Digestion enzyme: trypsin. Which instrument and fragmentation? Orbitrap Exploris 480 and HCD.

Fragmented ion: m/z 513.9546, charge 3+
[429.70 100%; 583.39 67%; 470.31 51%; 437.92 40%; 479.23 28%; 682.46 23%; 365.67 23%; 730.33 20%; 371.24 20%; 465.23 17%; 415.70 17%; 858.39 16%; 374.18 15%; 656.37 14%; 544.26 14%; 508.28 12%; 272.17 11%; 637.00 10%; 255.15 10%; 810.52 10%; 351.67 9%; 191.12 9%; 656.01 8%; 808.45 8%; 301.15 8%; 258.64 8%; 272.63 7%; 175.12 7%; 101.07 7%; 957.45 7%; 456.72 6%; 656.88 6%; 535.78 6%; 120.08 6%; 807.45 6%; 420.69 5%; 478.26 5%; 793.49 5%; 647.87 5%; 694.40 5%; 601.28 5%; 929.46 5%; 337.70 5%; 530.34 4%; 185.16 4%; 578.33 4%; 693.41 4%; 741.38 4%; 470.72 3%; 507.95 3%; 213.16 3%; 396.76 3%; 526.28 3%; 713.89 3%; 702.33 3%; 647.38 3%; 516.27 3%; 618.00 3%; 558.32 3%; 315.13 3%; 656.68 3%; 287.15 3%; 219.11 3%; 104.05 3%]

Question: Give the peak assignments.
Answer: 175.12 y1 +R, 272.17 y2 +P, 371.24 y3 +V, 470.31 y4 +V, 583.39 y5 +L, 682.46 y6 +V, 810.52 y7 +Q, 544.26 b4, 272.63 b4++, 601.28 b5 +G, 301.15 b5++, 730.33 b6 +E, 365.67 b6++, 858.39 b7 +Q, 429.70 b7++, 957.45 b8 +V, 479.23 b8++, 535.78 b9++ +L, 255.15 y2-NH3, 793.49 y7-NH3, 558.32 y10-H2O++, 420.69 b7-H2O++, 470.72 b8-NH3++, 516.27 a4, 702.33 a6, 929.46 a8, 507.95 p-H2O+++, 508.28 p-NH3+++, 185.16 int. VL-CO, 213.16 int. VL, 315.13 int. GEQ, 101.07 immonium Q

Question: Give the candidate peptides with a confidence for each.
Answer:
1. SRYHGEQVLVVPR, 90%

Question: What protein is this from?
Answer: Phosphoesterase (Amuc_2046, B2UP85), residues 2 to 14.

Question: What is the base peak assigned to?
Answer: m/z 429.70 represents b7++, namely the first 7 residues (SRYHGEQ), charge 2+.

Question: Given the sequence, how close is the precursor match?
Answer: The calculated m/z comes out at 513.9512, for an error of +6.6 ppm.